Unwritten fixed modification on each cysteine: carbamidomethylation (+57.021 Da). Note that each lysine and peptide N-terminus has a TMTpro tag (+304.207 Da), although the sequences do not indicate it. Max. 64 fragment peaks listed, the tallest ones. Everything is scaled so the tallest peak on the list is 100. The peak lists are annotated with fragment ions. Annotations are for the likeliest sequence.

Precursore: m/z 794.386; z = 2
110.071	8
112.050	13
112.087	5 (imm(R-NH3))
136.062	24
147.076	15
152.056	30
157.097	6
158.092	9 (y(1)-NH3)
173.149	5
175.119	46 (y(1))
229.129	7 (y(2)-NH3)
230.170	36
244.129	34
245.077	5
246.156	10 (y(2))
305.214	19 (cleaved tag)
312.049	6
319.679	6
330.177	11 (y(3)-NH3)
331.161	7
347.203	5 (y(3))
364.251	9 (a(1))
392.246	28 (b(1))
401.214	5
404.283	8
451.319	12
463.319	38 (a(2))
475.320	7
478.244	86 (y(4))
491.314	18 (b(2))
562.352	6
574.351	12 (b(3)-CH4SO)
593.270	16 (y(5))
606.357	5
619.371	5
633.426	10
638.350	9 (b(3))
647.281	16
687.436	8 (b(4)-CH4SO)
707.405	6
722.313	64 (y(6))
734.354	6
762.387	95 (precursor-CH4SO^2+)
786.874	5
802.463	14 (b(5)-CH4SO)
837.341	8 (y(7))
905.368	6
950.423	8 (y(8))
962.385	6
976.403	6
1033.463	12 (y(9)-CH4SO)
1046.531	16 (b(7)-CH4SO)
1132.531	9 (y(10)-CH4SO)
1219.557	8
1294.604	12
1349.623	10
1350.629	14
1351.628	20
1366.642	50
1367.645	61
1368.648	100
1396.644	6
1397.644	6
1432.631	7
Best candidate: SVM[+15.9949]IDEDMTAR (0.99)
Mods: oxidation on M3; Chemical formula: C58[13C]7H111N15[15N]2O24S2; Calculated mass: 1586.7605 Da; Intensity explained: 48%; Bonds covered: 10 of 10; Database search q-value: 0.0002; Species: Homo sapiens

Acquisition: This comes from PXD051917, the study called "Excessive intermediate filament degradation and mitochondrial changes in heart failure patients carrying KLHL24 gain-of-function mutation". The sample originates from Homo sapiens. The study asks how a gain-of-function mutation in the ubiquitin ligase adaptor KLHL24 causes heart failure. It compares patient-derived induced pluripotent stem cell cardiomyocytes carrying the mutation with gene-repaired isogenic controls by TMT proteomics, and patient left ventricle tissue with control tissue by label-free proteomics. Cardiomyocytes were lysed in SDS, reduced, alkylated, digested with trypsin, labelled with TMTpro, pooled and split into 20 high-pH fractions. FFPE heart tissue was digested label-free. Both were run on nanoLC C18 with Orbitrap Exploris 480 DDA. Digestion was done with trypsin. The fragmentation method was HCD, and the measurements were made on Orbitrap Exploris 480.